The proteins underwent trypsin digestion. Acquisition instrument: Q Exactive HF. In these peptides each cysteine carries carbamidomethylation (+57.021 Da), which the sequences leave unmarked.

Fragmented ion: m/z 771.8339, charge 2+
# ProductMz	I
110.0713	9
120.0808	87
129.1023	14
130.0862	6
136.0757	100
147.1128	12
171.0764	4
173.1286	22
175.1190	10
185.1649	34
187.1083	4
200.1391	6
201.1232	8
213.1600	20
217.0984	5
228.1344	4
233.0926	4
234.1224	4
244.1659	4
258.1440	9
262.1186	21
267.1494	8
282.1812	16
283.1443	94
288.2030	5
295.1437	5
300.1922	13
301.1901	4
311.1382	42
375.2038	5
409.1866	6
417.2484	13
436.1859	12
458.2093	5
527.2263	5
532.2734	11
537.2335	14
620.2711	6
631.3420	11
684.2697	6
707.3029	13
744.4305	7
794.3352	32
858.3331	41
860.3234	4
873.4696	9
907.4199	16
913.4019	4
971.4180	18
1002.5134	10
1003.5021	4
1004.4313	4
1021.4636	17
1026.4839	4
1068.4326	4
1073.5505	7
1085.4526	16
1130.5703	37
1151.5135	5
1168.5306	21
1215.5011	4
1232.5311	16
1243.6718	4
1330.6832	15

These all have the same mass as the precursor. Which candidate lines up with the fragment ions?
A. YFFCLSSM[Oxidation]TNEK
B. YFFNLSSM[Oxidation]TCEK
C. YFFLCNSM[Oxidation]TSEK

YFFNLSSM[Oxidation]TCEK, listed as B. Matches (b and y ions) = 5 for A, 10 for B and 5 for C.

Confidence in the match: near certain
Matched peaks: immonium F = 120.0808, y1-H2O = 129.1023, y1-NH3 = 130.0862, immonium Y = 136.0757, y1 = 147.1128, int. LS-CO = 173.1286, int. NL-CO = 200.1391, int. LS = 201.1232, int. NL = 228.1344, int. FN-CO = 234.1224, y2-H2O = 258.1440, int. FN = 262.1186, int. FF-CO = 267.1494, a2 = 283.1443, int. FF = 295.1437, b2 = 311.1382, int. FNL = 375.2038, int. FFN = 409.1866, y3 = 436.1859, b3 = 458.2093, y4 = 537.2335, y5-CH4SO = 620.2711, y5 = 684.2697, y6-CH4SO = 707.3029, y7-CH4SO = 794.3352, y7 = 858.3331, y8-CH4SO = 907.4199, y8 = 971.4180, y9-CH4SO = 1021.4636, y9-NH3 = 1068.4326, y9 = 1085.4526, y10-CH4SO = 1168.5306, y10-NH3 = 1215.5011, y10 = 1232.5311